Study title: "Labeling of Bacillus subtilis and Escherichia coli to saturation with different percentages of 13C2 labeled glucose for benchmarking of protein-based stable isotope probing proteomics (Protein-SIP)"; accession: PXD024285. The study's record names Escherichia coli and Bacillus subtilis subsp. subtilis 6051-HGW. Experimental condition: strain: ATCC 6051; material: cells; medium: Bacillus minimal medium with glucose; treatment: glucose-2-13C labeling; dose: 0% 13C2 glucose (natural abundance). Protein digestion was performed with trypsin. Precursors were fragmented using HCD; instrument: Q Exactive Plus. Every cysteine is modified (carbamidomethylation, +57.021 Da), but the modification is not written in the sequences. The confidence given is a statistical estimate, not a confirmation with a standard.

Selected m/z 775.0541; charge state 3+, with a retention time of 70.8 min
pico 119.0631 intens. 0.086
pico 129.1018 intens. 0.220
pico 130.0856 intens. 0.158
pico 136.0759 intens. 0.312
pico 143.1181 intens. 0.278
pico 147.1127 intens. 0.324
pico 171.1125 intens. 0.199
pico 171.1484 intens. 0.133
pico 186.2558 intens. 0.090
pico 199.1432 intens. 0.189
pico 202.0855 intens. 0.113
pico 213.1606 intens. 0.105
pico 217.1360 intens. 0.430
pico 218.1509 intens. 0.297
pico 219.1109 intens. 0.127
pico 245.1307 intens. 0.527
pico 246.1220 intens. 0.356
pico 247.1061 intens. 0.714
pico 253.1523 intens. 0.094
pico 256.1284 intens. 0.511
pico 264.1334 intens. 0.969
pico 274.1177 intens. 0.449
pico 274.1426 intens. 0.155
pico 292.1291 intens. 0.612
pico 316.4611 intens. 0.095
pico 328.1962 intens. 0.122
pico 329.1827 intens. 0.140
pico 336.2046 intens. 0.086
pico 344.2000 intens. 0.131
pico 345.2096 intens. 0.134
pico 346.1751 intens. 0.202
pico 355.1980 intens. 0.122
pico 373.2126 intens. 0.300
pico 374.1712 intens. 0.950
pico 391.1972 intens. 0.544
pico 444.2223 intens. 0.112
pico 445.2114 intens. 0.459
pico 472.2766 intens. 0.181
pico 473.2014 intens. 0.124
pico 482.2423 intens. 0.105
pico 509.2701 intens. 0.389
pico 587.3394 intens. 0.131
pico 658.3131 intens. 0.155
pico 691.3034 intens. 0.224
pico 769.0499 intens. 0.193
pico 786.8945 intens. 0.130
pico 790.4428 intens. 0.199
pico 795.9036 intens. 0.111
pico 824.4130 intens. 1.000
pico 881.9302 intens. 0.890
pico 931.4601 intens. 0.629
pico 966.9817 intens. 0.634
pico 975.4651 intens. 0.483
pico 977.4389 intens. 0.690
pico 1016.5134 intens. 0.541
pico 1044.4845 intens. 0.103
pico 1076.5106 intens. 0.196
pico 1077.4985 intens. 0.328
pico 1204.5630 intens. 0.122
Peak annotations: y(1)-18 = 129.1018; y(1)-17 = 130.0856; Y immonium = 136.0759; VA-28 internal = 143.1181; y(1) = 147.1127; VA internal = 171.1125; y(2) = 218.1509; a(2) = 264.1334; b(2)-18 = 274.1177; b(2) = 292.1291; y(3)-18 = 328.1962; y(3)-17 = 329.1827; b(3)-17 = 374.1712; b(3) = 391.1972; b(4)-18 = 444.2223; b(4)-17 = 445.2114; y(4) = 509.2701; y(10)^2 = 587.3394; b(6)-18 = 658.3131; precursor-18^3 = 769.0499; y(14)-18^2 = 786.8945; y(7) = 790.4428; y(14)^2 = 795.9036; y(15)^2 = 824.4130; y(16)^2 = 881.9302; y(17)^2 = 931.4601; y(18)^2 = 966.9817; y(19)^2 = 1016.5134
Best hit: QYVAVDGGMNDNIRPALYQAK
Confidence: 0.99
Molecular formula: C101H159N29O32S | Theoretical neutral mass: 2322.1427 Da | Error: -0.9 ppm | Explained intensity: 61% | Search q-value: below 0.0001 | Protein match: Diaminopimelate decarboxylase (lysA, P23630) | Species: Bacillus subtilis